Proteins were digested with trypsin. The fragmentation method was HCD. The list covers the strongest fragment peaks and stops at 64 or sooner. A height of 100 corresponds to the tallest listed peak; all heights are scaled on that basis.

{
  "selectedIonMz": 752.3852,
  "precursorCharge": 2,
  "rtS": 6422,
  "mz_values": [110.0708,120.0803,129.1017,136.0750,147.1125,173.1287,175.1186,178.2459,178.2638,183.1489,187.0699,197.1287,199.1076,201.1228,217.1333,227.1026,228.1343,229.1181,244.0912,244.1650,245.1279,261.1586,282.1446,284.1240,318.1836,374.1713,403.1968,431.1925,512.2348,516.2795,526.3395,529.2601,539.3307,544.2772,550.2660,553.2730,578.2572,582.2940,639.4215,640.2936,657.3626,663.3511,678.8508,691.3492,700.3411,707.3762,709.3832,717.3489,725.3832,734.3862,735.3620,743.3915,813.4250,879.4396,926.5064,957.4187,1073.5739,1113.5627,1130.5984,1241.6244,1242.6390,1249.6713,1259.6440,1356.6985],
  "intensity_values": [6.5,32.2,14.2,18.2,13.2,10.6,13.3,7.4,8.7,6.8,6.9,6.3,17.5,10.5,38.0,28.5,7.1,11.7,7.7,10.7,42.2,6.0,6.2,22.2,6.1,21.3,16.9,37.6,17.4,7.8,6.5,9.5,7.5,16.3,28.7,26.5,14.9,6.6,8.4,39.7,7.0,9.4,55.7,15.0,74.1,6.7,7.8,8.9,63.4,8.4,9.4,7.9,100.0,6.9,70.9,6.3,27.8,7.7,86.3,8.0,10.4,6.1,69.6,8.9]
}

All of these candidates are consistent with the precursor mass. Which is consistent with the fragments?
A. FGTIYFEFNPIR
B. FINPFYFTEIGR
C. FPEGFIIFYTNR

C = FPEGFIIFYTNR. How many b and y ions match? 4 for A, 4 for B and 15 for C.

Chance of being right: 99%
Assigned peaks: 175.1186 [y1]; 553.2730 [y4]; 700.3411 [y5]; 813.4250 [y6]; 926.5064 [y7]; 1073.5739 [y8]; 1130.5984 [y9]; 1259.6440 [y10]; 1356.6985 [y11]; 678.8508 [y11++]; 245.1279 [b2]; 374.1713 [b3]; 431.1925 [b4]; 578.2572 [b5]; 691.3492 [b6]; 1113.5627 [y9-NH3]; 1241.6244 [y10-H2O]; 217.1333 [a2]; 403.1968 [a4]; 550.2660 [a5]; 663.3511 [a6]; 187.0699 [internal EG]; 199.1076 [internal PE-CO]; 227.1026 [internal PE]; 261.1586 [internal FI]; 284.1240 [internal PEG]; 318.1836 [internal GFI]; 544.2772 [internal PEGFI]; 657.3626 [internal PEGFII]; 120.0803 [F immonium]; 136.0750 [Y immonium]